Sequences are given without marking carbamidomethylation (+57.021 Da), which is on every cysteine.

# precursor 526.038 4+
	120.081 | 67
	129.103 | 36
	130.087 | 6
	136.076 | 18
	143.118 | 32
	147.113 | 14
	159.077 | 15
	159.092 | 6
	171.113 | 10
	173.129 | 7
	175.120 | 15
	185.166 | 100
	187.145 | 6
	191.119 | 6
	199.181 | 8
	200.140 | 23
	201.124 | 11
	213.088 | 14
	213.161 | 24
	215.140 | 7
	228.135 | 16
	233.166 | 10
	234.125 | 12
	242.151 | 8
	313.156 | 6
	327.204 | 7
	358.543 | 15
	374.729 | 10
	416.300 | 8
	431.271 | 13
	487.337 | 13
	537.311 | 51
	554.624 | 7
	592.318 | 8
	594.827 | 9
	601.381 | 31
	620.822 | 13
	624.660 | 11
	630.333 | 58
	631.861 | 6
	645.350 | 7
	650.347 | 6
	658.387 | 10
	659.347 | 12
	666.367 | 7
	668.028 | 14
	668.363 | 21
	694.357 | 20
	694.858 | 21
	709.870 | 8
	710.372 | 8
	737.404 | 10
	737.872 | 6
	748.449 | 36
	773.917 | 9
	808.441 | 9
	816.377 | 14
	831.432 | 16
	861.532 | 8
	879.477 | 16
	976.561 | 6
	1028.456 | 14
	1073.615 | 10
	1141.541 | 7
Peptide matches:
1) VINLDKESEPDIFNAIKR 99%
Mods: none
Molecular formula: C93H153N25O30
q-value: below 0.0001
Observed mass: 2100.123 Da
Matched peaks:
120.081  imm. F
175.120  y1
185.166  a2
200.140  y3-NH3++
213.088  int(PD)
213.161  b2
228.135  int(IN)
327.204  b3
358.543  y9+++
374.729  y6++
416.300  y3
431.271  y7++
487.337  y4
537.311  y9++
554.624  y14+++
592.318  y15+++
601.381  y5
630.333  y16+++
645.350  y11++
668.028  y17+++
668.363  y17+++ M+1
709.870  y12++
710.372  y12++ M+1
748.449  y6
773.917  y13++
831.432  y14++
861.532  y7
976.561  y8
1073.615  y9

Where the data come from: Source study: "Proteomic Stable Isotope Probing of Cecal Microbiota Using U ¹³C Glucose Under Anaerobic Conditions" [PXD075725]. Conditions of this sample: organism: mouse cecal microbiota; treatment: 100% U-13C glucose labelling; medium: deoxygenated M9 medium with 0.3 g/L sodium thioglycolate; setting: anaerobic incubation. The proteins had been digested by trypsin. How were the spectra acquired? On Orbitrap Fusion Lumos, using HCD.